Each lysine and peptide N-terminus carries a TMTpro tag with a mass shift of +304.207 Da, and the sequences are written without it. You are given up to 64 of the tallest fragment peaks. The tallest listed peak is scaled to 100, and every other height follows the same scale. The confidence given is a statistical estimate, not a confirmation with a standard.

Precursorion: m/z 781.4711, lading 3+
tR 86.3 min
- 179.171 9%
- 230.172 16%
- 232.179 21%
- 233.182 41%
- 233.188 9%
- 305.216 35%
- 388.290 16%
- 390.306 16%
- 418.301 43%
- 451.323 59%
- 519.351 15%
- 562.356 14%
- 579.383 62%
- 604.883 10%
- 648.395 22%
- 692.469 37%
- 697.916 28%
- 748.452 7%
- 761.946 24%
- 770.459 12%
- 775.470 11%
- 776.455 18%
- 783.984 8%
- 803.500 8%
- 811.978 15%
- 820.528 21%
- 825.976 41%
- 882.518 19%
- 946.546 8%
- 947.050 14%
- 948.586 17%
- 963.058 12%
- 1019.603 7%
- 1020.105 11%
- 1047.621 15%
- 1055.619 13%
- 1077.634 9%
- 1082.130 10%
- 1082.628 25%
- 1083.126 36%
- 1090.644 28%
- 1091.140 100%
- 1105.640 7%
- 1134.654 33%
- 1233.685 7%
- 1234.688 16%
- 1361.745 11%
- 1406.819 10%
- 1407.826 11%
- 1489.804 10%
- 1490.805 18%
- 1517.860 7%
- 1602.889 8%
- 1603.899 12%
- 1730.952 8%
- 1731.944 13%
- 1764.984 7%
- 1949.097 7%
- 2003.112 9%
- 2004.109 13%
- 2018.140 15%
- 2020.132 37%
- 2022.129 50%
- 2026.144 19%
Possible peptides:
  LTEQKGEQQIQK - 99%
Elemental formula: C84[13C]21H179N21[15N]6O31 | Calculated monoisotopic mass: 2341.3787 Da | Mass error: +5.4 ppm | Backbone bonds with an ion: 11 of 11 | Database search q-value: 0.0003 | Neutral mass: 2341.391 Da
Annotation: 305.216 (whole tag), 390.306 (a1+), 418.301 (b1+), 451.323 (y1+), 519.351 (b2+), 562.356 (y2-NH3+), 579.383 (y2+), 604.883 (b5++), 648.395 (b3+), 692.469 (y3+), 697.916 (b7++), 761.946 (b8++), 775.470 (precursor-H2O+++), 776.455 (b4+), 783.984 (y8++), 803.500 (y4-NH3+), 820.528 (y4+), 825.976 (b9++), 882.518 (b10++), 946.546 (b11++), 947.050 (b11++ iso1), 948.586 (y5+), 963.058 (y11++), 1077.634 (y6+), 1134.654 (y7+)

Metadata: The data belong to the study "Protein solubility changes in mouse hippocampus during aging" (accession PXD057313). The sample is from Mus musculus. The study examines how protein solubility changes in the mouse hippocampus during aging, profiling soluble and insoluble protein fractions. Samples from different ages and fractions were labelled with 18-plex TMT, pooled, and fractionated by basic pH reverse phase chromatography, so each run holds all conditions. Sample conditions: run type: fraction series; material: hippocampus; fraction: 1. Digestion protease: trypsin. The mass spectrometer used was Orbitrap Exploris 480, with HCD as the fragmentation method.